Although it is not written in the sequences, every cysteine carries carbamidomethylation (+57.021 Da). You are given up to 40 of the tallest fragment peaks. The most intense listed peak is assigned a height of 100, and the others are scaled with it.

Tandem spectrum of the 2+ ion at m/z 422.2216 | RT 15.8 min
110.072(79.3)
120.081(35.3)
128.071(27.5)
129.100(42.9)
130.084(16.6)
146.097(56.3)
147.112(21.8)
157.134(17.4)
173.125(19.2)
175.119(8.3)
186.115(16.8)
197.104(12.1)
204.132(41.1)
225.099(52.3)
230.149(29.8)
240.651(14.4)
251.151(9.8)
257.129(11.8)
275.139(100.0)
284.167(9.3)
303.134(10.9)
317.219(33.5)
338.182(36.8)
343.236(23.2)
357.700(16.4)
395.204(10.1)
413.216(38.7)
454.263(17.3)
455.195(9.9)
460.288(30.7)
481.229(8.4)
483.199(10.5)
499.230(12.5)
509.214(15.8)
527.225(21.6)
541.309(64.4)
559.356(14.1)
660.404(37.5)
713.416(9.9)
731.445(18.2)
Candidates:
* [+26.0157]-EFSHLGK 40%
Neutral mass: 842.429 Da
Peaks accounted for: 110.072 immonium H | 120.081 immonium F | 128.071 a1 | 147.112 y1 | 197.104 internal SH-CO | 204.132 y2 | 225.099 internal SH | 251.151 internal HL | 275.139 a2 | 303.134 b2 | 317.219 y3 | 338.182 internal SHL | 395.204 internal SHLG | 413.216 p-H2O++ | 499.230 a4 | 509.214 b4-H2O | 527.225 b4 | 541.309 y5

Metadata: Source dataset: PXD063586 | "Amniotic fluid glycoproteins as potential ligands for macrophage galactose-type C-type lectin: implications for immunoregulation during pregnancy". The sample derives from Homo sapiens. The sample: material: amniotic fluid. Proteins were proteolysed with trypsin. Data acquired on Orbitrap Exploris 480.